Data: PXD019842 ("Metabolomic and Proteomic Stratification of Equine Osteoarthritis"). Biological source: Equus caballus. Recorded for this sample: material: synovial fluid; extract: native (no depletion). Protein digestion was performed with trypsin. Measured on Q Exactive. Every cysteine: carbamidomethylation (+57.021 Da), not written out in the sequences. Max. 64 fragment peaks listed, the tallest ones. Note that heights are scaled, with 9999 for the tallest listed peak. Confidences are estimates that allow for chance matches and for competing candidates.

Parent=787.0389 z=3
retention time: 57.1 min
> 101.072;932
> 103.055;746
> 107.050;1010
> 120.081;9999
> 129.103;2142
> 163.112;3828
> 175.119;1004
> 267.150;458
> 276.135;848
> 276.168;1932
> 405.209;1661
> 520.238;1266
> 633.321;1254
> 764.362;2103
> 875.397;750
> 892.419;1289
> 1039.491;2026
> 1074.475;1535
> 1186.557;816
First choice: VKDMENLEDVFFQMLDETR, 98%
Modified residues: none
Molecular formula: C102H159N25O35S2
Monoisotopic mass: 2358.0872 Da
Precursor error: +3.3 ppm
Intensity explained: 77%
Source protein: Complement factor B (CFB, A0A3Q2IDD2)
Location: 455-473
Annotation:
> 101.072;932 "Imm-Q"
> 103.055;746 "n/a"
> 107.050;1010 "n/a"
> 120.081;9999 "Imm-F"
> 129.103;2142 "n/a"
> 163.112;3828 "n/a"
> 175.119;1004 "y1"
> 267.150;458 "n/a"
> 276.135;848 "internal-FQ"
> 276.168;1932 "y2"
> 405.209;1661 "y3"
> 520.238;1266 "y4"
> 633.321;1254 "y5"
> 764.362;2103 "y6"
> 875.397;750 "y7-NH3"
> 892.419;1289 "y7"
> 1039.491;2026 "y8"
> 1074.475;1535 "b9"
> 1186.557;816 "y9"